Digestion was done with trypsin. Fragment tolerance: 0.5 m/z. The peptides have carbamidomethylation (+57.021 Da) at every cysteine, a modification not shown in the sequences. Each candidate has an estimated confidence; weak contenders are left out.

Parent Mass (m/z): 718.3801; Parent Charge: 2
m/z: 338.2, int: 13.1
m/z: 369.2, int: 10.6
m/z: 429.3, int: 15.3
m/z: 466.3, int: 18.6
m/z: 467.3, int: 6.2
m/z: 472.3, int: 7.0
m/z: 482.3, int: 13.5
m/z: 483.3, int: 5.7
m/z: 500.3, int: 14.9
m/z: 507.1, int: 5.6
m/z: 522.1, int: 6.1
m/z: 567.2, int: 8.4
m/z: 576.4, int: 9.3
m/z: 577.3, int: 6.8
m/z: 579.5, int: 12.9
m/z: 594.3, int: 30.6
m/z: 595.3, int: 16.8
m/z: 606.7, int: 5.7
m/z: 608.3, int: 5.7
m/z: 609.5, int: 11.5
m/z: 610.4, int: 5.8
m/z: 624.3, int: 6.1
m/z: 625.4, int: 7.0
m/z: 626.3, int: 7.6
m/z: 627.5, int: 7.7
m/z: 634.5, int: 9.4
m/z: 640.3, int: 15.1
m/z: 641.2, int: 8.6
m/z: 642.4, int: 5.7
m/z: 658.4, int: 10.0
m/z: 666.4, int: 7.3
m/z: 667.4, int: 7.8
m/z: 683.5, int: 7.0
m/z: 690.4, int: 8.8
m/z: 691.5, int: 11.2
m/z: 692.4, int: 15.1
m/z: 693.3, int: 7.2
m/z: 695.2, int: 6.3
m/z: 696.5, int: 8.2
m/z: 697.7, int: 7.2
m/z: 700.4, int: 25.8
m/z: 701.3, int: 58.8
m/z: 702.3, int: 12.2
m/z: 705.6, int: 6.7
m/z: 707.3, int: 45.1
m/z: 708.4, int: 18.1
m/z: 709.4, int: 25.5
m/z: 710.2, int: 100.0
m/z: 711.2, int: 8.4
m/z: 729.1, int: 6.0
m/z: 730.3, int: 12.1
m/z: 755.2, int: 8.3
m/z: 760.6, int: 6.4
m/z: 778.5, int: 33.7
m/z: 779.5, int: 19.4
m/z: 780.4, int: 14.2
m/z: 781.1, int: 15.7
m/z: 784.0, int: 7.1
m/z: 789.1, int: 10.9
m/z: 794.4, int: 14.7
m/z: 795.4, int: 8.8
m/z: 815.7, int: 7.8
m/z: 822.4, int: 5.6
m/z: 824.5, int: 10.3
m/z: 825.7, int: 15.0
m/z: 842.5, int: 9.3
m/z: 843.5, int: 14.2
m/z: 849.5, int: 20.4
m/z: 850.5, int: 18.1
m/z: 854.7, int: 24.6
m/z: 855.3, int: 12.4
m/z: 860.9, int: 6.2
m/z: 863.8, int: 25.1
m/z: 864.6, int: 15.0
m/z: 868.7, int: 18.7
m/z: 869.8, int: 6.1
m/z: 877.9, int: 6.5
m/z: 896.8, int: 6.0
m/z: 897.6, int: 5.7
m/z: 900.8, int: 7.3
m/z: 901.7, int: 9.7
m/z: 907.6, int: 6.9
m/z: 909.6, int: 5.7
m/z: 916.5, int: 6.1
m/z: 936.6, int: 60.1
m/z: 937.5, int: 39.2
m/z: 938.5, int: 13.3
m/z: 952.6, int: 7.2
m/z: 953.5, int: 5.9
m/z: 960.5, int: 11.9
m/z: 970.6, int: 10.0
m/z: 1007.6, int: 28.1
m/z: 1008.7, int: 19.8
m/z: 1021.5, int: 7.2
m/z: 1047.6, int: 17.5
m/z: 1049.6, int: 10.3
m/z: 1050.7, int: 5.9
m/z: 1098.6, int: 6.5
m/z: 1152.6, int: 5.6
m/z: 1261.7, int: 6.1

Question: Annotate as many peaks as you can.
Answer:
ion	m/z
y2	338.2
b4-18	369.2
y3	466.3
y3 M+1	467.3
a5	472.3
b5-18	482.3
b5	500.3
y4	594.3
b7-18 or y11^2	640.3
b7	658.4
y5-17	690.4
y5	707.3
y5 M+1	708.4
parent-18^2	709.4
parent-17^2	710.2
y6	778.5
y6 M+1	779.5
b9-18	824.5
b9	842.5
y7	849.5
y8	936.6
y8 M+1	937.5
b10-18	952.6
b10	970.6
y9	1049.6
y9 M+1	1050.7
b11	1098.6

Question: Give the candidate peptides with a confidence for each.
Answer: VGETISAALQQYR (confident, 99%)